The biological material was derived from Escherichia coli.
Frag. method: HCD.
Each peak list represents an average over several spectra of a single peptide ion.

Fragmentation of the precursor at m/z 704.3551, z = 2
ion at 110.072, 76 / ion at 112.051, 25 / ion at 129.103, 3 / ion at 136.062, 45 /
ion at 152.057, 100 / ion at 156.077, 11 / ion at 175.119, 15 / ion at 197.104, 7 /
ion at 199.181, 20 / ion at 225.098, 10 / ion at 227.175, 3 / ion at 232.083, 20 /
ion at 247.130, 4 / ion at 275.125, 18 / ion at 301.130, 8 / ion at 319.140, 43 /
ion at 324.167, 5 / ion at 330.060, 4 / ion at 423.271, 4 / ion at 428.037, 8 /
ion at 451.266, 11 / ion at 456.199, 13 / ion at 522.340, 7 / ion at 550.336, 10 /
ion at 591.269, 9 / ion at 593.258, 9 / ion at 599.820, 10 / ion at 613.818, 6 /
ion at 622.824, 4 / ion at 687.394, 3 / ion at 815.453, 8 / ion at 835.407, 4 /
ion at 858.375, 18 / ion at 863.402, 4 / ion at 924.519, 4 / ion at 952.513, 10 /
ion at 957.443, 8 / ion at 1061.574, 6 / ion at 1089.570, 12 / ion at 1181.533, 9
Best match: IISHVHQHHHY (high)
Chemical formula: C64H90N22O15; Cleavages seen: 8 of 10; From protein: Putative oxidoreductase YgfK (ygfK, Q46811); Protein positions: 1015-1025
Fragment annotation: imm(H) 110.072, int SH-CO 197.104, a(2)+ 199.181, int SH 225.098, b(2)+ 227.175, int HH-CO 247.130, int HH 275.125, y(2)-H2O+ 301.130, y(2)+ 319.140, int SHV 324.167, a(4)+ 423.271, b(4)+ 451.266, y(3)+ 456.199, a(5)+ 522.340, b(5)+ 550.336, y(9)++ 591.269, y(4)+ 593.258, b(10)++ 613.818, b(6)+ 687.394, b(7)+ 815.453, y(6)+ 858.375, a(8)+ 924.519, b(8)+ 952.513, y(7)+ 957.443, a(9)+ 1061.574, b(9)+ 1089.570, y(9)+ 1181.533